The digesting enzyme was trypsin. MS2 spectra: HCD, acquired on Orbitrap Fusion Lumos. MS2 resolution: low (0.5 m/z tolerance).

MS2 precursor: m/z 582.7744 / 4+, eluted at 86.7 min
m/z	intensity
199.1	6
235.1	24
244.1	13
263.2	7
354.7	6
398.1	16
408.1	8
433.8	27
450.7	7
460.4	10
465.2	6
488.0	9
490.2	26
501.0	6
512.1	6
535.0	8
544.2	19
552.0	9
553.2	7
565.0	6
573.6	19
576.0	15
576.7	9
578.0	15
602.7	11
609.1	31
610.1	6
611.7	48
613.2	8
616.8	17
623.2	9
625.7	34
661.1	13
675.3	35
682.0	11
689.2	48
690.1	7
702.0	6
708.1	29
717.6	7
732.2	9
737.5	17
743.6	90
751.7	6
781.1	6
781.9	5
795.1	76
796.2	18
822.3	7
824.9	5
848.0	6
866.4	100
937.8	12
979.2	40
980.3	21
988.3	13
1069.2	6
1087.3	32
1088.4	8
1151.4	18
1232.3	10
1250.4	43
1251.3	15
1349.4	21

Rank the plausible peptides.
VYDLHGSC(nem)SYVLASVC(nem)HPK
ID confidence: 99%

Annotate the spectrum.
244.1: y2, 263.2: b2, 398.1: y6++, 433.8: y7++, 490.2: y8++, 535.0: b9-H2O++, 544.2: b9++, 609.1: y4, 616.8: b10-H2O++, 625.7: b10++, 675.3: b11++, 689.2: y17+++, 708.1: y5, 732.2: b12++, 743.6: y18+++, 795.1: y6, 796.2: y6 M+1, 822.3: y13++, 866.4: y7, 979.2: y8, 980.3: y8 M+1, 1087.3: b9, 1088.4: b9 M+1, 1232.3: b10-H2O, 1250.4: b10, 1251.3: b10 M+1, 1349.4: b11

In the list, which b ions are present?
b2, b9, b10, b11 and b12.

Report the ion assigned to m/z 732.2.
The signal at m/z 732.2 is annotated b12++: the first 12 residues (VYDLHGSCSYVL), charge 2+.